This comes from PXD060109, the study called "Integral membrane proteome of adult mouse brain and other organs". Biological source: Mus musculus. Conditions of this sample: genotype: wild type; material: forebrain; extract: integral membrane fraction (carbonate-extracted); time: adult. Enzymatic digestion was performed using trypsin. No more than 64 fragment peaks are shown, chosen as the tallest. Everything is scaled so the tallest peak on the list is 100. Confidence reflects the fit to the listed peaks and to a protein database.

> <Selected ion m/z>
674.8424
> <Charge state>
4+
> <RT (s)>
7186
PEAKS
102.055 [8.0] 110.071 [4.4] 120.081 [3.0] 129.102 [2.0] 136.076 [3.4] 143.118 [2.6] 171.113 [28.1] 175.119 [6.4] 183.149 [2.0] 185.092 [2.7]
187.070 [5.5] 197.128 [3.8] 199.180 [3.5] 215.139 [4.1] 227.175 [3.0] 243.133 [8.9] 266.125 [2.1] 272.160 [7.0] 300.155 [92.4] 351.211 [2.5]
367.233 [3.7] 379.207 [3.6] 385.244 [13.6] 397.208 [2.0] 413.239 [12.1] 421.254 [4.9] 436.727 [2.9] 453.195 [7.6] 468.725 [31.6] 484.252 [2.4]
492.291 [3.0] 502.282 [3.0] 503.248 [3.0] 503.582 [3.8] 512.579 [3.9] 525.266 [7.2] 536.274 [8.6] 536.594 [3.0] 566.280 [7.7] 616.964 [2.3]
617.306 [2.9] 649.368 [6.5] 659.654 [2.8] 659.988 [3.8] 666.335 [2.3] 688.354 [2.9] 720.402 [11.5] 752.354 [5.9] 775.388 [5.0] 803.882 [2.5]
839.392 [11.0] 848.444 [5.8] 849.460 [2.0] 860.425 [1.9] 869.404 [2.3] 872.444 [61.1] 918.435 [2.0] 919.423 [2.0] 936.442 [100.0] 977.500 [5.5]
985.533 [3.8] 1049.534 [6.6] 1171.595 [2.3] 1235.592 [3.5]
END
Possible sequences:
1) LGAHILDSC[Carbamidomethyl]SKDTHALEQALDFVR 99%
Mods: carbamidomethylation on C9
Elemental formula: C116H186N34O38S
Share of listed intensity explained: 19%
Bonds covered: 12 of 23
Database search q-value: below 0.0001
From protein: Metabotropic glutamate receptor 2 (Grm2, Q14BI2)
Protein positions: 84-107
Order not fixed by the main ion series: L1-G2, A3-H4, L6-D7, S8-H14, L20-D21, F22-V23
Explained peaks:
175.119 y1
421.254 y3
649.368 y5
977.500 y8
171.113 b2
379.207 b4
492.291 b5
720.402 b7
512.579 b14 3+
803.882 b15 2+
860.425 b16 2+
616.964 b17 3+
659.654 b18 3+
143.118 a2
351.211 a4
266.125 GAH internal
102.055 E immonium
110.071 H immonium
120.081 F immonium
659.988 b18 3+ iso1
Probable co-eluting peptide: LGELPSWIM[Oxidation]MR (2+), giving b3 300.155, b4 413.239, y3 453.195, y4 566.280, y5 752.354, y6 839.392, y7 936.442, y10 1235.592